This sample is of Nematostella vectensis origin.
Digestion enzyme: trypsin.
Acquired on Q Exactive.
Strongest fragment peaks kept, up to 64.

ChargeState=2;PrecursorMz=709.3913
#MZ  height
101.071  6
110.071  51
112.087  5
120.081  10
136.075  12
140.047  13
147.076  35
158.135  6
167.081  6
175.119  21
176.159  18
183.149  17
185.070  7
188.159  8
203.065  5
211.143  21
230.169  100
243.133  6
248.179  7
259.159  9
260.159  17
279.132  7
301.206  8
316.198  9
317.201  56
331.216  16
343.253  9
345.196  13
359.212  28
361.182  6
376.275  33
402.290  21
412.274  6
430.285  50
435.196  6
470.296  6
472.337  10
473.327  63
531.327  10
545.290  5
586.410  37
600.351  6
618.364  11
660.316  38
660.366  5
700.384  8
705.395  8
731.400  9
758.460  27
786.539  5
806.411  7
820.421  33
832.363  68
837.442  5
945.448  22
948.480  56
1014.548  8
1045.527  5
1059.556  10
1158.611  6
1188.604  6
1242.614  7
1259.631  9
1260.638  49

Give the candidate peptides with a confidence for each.
[TMT6plex]-ISTSSDQPLLQ
Confidence: 99%

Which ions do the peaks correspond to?
147.076 [y1] | 260.159 [y2] | 470.296 [y4] | 343.253 [b1] | 430.285 [b2] | 531.327 [b3] | 618.364 [b4] | 705.395 [b5] | 820.421 [b6] | 948.480 [b7] | 1045.527 [b8] | 1158.611 [b9] | 243.133 [y2-NH3] | 412.274 [b2-H2O] | 600.351 [b4-H2O] | 402.290 [a2] | 700.384 [prec-H2O(2+)] | 101.071 [imm Q] | 230.169 [whole tag]

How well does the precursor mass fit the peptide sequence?
Calculated m/z: 709.3904; error: +1.2 ppm.

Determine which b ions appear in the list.
b1, b2, b3, b4, b5, b6, b7, b8 and b9.